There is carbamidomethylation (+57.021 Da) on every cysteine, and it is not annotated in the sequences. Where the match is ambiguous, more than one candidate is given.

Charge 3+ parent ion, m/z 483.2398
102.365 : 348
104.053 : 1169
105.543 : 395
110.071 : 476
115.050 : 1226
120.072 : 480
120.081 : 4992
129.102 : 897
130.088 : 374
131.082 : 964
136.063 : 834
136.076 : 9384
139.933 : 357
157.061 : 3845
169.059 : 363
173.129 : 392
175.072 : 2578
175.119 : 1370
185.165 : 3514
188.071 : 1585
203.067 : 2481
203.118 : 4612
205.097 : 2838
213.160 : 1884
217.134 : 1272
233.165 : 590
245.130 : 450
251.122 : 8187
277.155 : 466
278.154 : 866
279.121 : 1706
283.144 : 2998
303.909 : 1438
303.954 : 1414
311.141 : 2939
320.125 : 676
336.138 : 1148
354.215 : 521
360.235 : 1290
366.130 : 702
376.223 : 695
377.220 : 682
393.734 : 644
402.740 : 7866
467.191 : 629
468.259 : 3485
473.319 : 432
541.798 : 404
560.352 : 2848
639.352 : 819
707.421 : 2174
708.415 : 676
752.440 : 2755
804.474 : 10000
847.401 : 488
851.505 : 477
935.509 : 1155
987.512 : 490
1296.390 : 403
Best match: SDYFMPFSIGKR (confidence 99%)
PTMs: none; Formula: C67H98N16O18S; Calculated monoisotopic mass: 1446.6966 Da; Error: +0.7 ppm; Matched intensity: 55%; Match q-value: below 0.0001; Source protein: Cytochrome P450 2C55 (Cyp2c55, Q9D816); Position in protein: 422-433; Taxon: Mus musculus; Order not fixed by the main ion series: S1-D2, G10-K11
Peaks accounted for: 104.053 (imm. M), 120.081 (imm. F), 136.076 (imm. Y), 175.072 (a2), 175.119 (y1), 203.067 (b2), 217.134 (PF-28 internal), 245.130 (PF internal), 283.144 (YF-28 internal), 311.141 (YF internal), 354.215 (y6^2+), 360.235 (y3), 366.130 (b3), 393.734 (y7-18^2+), 402.740 (y7^2+), 468.259 (y8^2+), 473.319 (y4), 541.798 (y9^2+), 560.352 (y5), 707.421 (y6), 804.474 (y7), 935.509 (y8)

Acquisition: The analysed material came from Mus musculus. Recorded for this sample: genotype: wild type; health: healthy. Protein digestion was performed with trypsin. Fragmentation: HCD; instrument: Q Exactive HF-X.